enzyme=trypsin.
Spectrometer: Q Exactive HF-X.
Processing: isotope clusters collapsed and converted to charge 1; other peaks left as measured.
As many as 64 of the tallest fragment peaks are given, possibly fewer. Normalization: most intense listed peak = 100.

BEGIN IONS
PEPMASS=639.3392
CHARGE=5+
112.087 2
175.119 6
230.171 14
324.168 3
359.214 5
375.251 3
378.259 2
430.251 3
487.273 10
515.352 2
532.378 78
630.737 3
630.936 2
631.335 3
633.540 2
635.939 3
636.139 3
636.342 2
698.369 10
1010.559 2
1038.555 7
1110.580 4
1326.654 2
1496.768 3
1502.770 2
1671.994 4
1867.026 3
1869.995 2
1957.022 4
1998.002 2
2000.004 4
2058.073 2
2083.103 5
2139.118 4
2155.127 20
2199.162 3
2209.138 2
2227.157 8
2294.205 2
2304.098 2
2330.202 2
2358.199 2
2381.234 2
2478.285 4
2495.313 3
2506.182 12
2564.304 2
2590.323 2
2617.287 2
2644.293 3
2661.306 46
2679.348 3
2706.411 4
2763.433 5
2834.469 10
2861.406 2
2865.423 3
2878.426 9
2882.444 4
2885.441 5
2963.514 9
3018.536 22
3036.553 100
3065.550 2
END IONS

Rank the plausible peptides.
(+229.16)-EAGPNPSRPTSWK(+229.16)SEGSMSTDK(+229.16)R
How sure: 0.99
Other possibilities: none close

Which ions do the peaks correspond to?
175.12: y1 | 532.38: y2 | 1110.58: y8 | 1326.65: y10 | 1870.00: y12 | 1957.02: y13 | 2058.07: y14 | 2155.13: y15 | 2495.31: y18 | 2706.41: y20 | 2763.43: y21 | 2834.47: y22 | 359.21: b1 | 430.25: b2 | 487.27: b3 | 698.37: b5 | 1038.56: b8 | 1867.03: b13 | 2083.10: b15 | 2227.16: b17 | 2358.20: b18 | 2661.31: b21 | 515.35: y2-NH3 | 2294.21: y16-NH3 | 2381.23: y17-NH3 | 2478.29: y18-NH3 | 2209.14: b17-H2O | 2644.29: b21-NH3 | 1010.56: a8 | 2199.16: a17 | 2330.20: a18 | 635.94: prec-NH3^5 | 112.09: immonium R-NH3 | 230.17: whole tag | 636.14: prec-NH3^5 isotope | 636.34: prec-NH3^5 2nd isotope

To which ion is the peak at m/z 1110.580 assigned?
The peak at m/z 1110.580 is assigned to y8, which represents the last 8 residues (GSMSTDKR), charge 1+.

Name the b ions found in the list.
b1, b2, b3, b5, b8, b13, b15, b17, b18 and b21.